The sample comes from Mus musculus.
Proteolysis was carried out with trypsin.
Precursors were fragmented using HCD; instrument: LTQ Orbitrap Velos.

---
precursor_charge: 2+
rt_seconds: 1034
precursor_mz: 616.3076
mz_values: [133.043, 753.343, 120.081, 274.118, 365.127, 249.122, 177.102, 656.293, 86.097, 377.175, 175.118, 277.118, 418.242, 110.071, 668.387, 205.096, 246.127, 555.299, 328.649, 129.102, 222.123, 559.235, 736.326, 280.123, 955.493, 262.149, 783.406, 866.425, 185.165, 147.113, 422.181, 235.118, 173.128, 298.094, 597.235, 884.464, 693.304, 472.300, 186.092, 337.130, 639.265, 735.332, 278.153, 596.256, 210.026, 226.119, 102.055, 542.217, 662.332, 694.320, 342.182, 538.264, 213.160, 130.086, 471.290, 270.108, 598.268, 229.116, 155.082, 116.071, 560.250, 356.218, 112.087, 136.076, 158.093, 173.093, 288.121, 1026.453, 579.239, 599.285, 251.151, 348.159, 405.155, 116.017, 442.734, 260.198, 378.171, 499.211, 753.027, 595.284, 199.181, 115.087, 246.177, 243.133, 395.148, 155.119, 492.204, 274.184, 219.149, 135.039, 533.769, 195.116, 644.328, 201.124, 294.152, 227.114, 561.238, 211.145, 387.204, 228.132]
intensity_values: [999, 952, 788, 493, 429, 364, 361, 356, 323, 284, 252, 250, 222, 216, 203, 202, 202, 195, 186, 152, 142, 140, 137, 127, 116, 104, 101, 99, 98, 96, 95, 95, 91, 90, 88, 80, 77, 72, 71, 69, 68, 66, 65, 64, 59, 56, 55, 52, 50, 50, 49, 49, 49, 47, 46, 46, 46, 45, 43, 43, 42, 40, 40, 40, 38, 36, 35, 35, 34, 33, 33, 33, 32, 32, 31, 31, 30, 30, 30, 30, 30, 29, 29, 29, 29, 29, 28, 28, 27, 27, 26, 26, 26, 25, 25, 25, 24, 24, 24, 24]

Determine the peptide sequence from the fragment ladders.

The precursor is at m/z 616.3076, its charge is 2+, and its neutral mass is 1230.601 Da.

y series, C-terminal end first, starting from the mass of water plus a proton (19.018):
y1 175.118: +156.100 = R
y2 262.149: +87.031 = S
y ion 418.242: +156.093 = tentatively R, or G + V, order unknown
y ion 555.299: +137.057 = H
y ion 668.387: +113.088 = L/I
y ion 783.406: +115.019 = D
y ion 884.464: +101.058 = T
y ion 955.493: +71.029 = A
Last y ion to whole peptide (MH+): 276.11 = tentatively E + F, order unknown

b ions, from the N-terminus, starting at a proton (1.007):
b2 277.118: +276.111 = tentatively E + F, order unknown
b3 348.159: +71.041 = A

These steps get as far as [276.111 Da]ATDLH[156.093 Da]SR, leaving the gaps open. I and L are not distinguished.

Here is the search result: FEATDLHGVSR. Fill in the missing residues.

The gap of 276.111 is FE, calculated 276.111.
The gap of 156.093 is GV, calculated 156.090.
The whole peptide comes to 1230.599 Da, against 1230.601 measured.

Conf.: 0.99
Fragment annotation:
y1	175.118
y2	262.149
y4	418.242
y5	555.299
y5++	278.153
y6	668.387
y7	783.406
y8	884.464
y8++	442.734
y9	955.493
b2	277.118
b3	348.159
y1-NH3	158.093
y5-NH3	538.264
y10-H2O++	533.769
a2	249.122
internal ATD-H2O	270.108
internal ATD	288.121
immonium L/I	86.097
immonium E	102.055
immonium H	110.071
immonium R-NH3	112.087
immonium F	120.081
Probably co-isolated: GFC[Carbamidomethyl]LPPHC[Carbamidomethyl]SR/2 at m/z 615.78, with b2 205.096, b3 365.127, y3 422.181, y5 656.293, y6 753.343, y7 866.425, y8 1026.453